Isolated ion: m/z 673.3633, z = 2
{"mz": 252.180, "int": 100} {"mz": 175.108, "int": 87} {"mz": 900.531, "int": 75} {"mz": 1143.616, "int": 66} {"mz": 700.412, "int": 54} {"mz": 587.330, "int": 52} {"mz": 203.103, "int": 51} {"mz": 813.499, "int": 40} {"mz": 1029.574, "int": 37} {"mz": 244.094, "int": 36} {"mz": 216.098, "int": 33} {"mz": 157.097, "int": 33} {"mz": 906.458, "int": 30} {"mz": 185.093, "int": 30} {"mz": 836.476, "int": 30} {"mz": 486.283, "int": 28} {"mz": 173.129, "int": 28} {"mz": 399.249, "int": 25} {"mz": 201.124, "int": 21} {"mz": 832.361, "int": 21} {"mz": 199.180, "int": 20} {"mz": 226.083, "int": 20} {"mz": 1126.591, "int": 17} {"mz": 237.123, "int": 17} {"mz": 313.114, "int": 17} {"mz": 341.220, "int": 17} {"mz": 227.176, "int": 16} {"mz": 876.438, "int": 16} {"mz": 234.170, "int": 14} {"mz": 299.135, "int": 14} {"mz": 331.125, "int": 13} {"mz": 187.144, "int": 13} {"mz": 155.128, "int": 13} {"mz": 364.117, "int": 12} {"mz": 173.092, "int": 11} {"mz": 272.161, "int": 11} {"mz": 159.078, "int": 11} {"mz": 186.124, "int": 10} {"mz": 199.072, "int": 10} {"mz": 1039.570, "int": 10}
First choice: TTNESLLTSFPK(+8)
How sure: near certain, 99%
Calculated monoisotopic mass: 1344.7016 Da; Precursor mass error: +7.7 ppm; Backbone bonds with an ion: 10 of 11; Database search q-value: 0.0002; Observed mass: 1344.712 Da; Residues the ladder does not order: none
Ion assignments:
y1	155.128
y2	252.180
y3	399.249
y4	486.283
y5	587.330
y6	700.412
y7	813.499
y8	900.531
y9	1029.574
y10	1143.616
b2	203.103
y2-18	234.170
y10-17	1126.591
b2-18	185.093
b3-18	299.135
a2	175.108
int(SL-28)	173.129
int(LL-28)	199.180
int(SL)	201.124
int(TN)	216.098
int(NE-18)	226.083
int(LL)	227.176
int(NE)	244.094
int(NES-18)	313.114
int(NES)	331.125

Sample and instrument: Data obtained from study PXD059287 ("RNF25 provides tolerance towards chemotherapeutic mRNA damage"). Material from Homo sapiens was analysed. The study asks how cells tolerate RNA damage caused by the chemotherapeutic nucleoside analogue azacytidine, and identifies RNF25 as a resistance factor and GCN1/GCN2 as mediators of the integrated stress response. Triple-SILAC-labelled HAP1 cells of different genotypes (control AAVS, RNF25, GCN1 or GCN2 knockout) were treated with cytidine or azacytidine for 4 hours. Labels were pooled, and ubiquitylome (diGly) and phosphoproteome enrichments were analysed. The sample: strain: HAP1; material: cells; dose: 5 µM; time: 4 hours; extract: diGly (ubiquitin remnant) peptide enrichment. Digest: trypsin. Instrument and fragmentation method: Q Exactive Plus, HCD.